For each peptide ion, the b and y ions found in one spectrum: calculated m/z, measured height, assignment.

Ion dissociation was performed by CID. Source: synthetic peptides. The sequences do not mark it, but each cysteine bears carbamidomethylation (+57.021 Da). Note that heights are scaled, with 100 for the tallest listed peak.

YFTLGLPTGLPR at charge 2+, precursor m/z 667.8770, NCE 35
272.172 10 y2 | 311.139 7 b2 | 385.256 4 y3 | 412.187 10 b3 | 442.277 3 y4 | 462.287 1 y9^2 | 512.811 10 y10^2 | 525.271 4 b4 |
543.325 2 y5 | 582.292 6 b5 | 586.345 1 y11^2 | 640.378 100 y6 | 695.376 25 b6 | 753.462 13 y7 | 792.429 2 b7 | 810.483 46 y8 |
893.477 1 b8 | 923.567 11 y9 | 1024.615 18 y10 | 1063.582 9 b10

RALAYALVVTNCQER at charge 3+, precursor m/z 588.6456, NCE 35
175.119 6 y1 | 228.146 10 b2 | 288.169 4 b5^2 | 296.629 6 y4^2 | 304.162 8 y2 | 323.687 10 b6^2 | 341.230 3 b3 | 353.650 23 y5^2 |
380.229 15 b7^2 | 404.174 23 y6^2 | 412.267 4 b4 | 429.763 82 b8^2 | 432.220 19 y3 | 453.709 32 y7^2 | 479.298 100 b9^2 | 503.243 10 y8^2 |
529.821 67 b10^2 | 559.785 11 y9^2 | 575.330 18 b5 | 592.251 1 y4 | 646.367 19 b6 | 666.858 6 b12^2 | 676.835 8 y11^2 | 706.294 46 y5 |
730.888 32 b13^2 | 759.451 42 b7 | 768.896 8 y13^2 | 795.409 16 b14^2 | 804.414 5 y14^2 | 807.341 53 y6 | 858.520 37 b8 | 906.410 24 y7 |
957.588 32 b9 | 1005.478 6 y8 | 1058.636 4 b10

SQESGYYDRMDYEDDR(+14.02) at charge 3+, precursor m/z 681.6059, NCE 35
216.098 5 b2 | 304.162 4 y2 | 345.140 4 b3 | 432.173 2 b4 | 548.231 3 y4 | 557.235 1 y8^2 | 609.248 1 b10^2 | 614.749 4 y9^2 |
652.257 3 b6 | 666.762 4 b11^2 | 696.280 8 y10^2 | 711.294 4 y5 | 748.293 1 b12^2 | 777.812 6 y11^2 | 806.323 15 y12^2 | 812.815 1 b13^2 |
826.321 1 y6 | 849.839 46 y13^2 | 870.328 4 b14^2 | 914.360 100 y14^2

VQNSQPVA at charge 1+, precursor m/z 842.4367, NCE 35
286.176 4 y3 | 342.177 5 b3 | 414.235 3 y4 | 429.209 23 b4 | 501.267 2 y5 | 557.268 100 b5 | 615.310 10 y6 | 654.321 3 b6 |
743.368 1 y7 | 753.389 57 b7

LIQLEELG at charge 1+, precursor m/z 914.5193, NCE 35
355.234 2 b3 | 468.318 2 b4 | 597.361 6 b5 | 688.351 3 y6 | 726.403 38 b6 | 839.487 100 b7

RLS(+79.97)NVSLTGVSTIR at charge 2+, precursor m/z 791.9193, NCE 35
270.192 9 b2 | 288.203 1 y2 | 389.251 1 y3 | 425.713 3 b7^2 | 467.272 1 y9^2 | 476.283 26 y4 | 504.747 2 b9^2 | 551.234 4 b4 |
575.351 2 y5 | 632.373 24 y6 | 650.302 30 b5 | 657.327 3 y12^2 | 704.863 6 b13^2 | 713.869 1 y13^2 | 733.420 100 y7 | 737.334 6 b6 |
846.504 18 y8 | 850.418 3 b7 | 933.536 50 y9 | 1008.487 2 b9 | 1032.605 10 y10 | 1107.556 12 b10 | 1146.648 37 y11 | 1194.588 1 b11 |
1295.635 3 b12 | 1313.646 14 y12 | 1408.720 3 b13 | 1426.730 3 y13